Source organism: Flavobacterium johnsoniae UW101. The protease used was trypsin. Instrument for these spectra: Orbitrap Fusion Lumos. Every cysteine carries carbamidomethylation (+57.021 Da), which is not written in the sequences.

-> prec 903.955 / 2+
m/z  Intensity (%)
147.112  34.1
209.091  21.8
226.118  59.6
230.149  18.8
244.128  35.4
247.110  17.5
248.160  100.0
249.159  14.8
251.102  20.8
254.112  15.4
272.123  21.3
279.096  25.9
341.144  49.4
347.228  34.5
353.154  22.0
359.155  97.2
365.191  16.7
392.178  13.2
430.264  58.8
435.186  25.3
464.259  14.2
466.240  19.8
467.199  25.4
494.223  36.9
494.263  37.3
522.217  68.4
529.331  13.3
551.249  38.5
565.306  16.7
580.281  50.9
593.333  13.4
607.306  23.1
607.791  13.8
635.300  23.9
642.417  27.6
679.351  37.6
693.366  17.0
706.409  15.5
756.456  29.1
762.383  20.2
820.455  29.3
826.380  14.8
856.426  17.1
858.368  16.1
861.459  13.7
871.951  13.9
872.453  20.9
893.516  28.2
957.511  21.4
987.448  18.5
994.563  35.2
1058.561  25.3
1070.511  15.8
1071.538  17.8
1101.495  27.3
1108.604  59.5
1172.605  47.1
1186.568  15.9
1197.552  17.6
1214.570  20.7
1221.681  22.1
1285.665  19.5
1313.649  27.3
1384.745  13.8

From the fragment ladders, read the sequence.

For precursor m/z 903.955 and charge 2+: neutral mass 1805.895 Da.

y ions in order from the C-terminus, measured from water plus a proton (19.018):
y1 147.112: +128.094 = K
y2 248.160: +101.048 = T
y3 347.228: +99.068 = V
y4 494.263: +147.035 = M(+15.99)
y5 593.333: +99.070 = V
y6 706.409: +113.076 = L/I
y7 820.455: +114.046 = N
y8 957.511: +137.056 = H
y9 1058.561: +101.050 = T
y10 1172.605: +114.044 = N
From: last y ion; to: whole peptide (MH+); difference: 634.30 = an open gap

b series, read from the N-terminus, beginning at a proton (1.007):
b2 244.128: +243.121 = a gap consistent with D + K, or G + W, or R + S
b3 359.155: +115.027 = D
b4 522.217: +163.062 = Y
b5 635.300: +113.083 = L/I
b ion 987.448: +352.148 = an open gap
b ion 1101.495: +114.047 = N
b ion 1214.570: +113.075 = L/I
b ion 1313.649: +99.079 = V

These steps get as far as [gap 243.121]DYLNTHNLVM[+15.9949]VTK, leaving the gaps open. Mass does not tell L from I, so L stands for either.

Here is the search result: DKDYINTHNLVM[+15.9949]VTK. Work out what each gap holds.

DK accounts for the 243.121 gap (calc. 243.122).
The whole peptide comes to 1805.898 Da, against 1805.895 measured.

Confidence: 0.90
Peak assignments: y1 = 147.112, y2 = 248.160, y3 = 347.228, y4 = 494.263, y5 = 593.333, y6 = 706.409, y7 = 820.455, y8 = 957.511, y9 = 1058.561, y10 = 1172.605, b2 = 244.128, b3 = 359.155, b4 = 522.217, b5 = 635.300, b8 = 987.448, b8++ = 494.223, b9 = 1101.495, b9++ = 551.249, b10 = 1214.570, b10++ = 607.791, b11 = 1313.649, y2-H2O = 230.149, y4-CH4SO = 430.264, y5-CH4SO = 529.331, y6-CH4SO = 642.417, y7-CH4SO = 756.456, y8-CH4SO = 893.516, y9-CH4SO = 994.563, y10-CH4SO = 1108.604, y11-CH4SO = 1221.681, y12-CH4SO = 1384.745, b2-H2O = 226.118, b3-H2O = 341.144, b10-NH3 = 1197.552, a5 = 607.306, precursor-CH4SO++ = 871.951, internal VM[+15.9949] = 247.110, internal DY-CO = 251.102, internal DY = 279.096, internal NTH = 353.154, internal HNL = 365.191, internal DYI = 392.178, internal HNLV = 464.259, internal INTH = 466.240, internal NTHN = 467.199, precursor-CH4SO++ M+1 = 872.453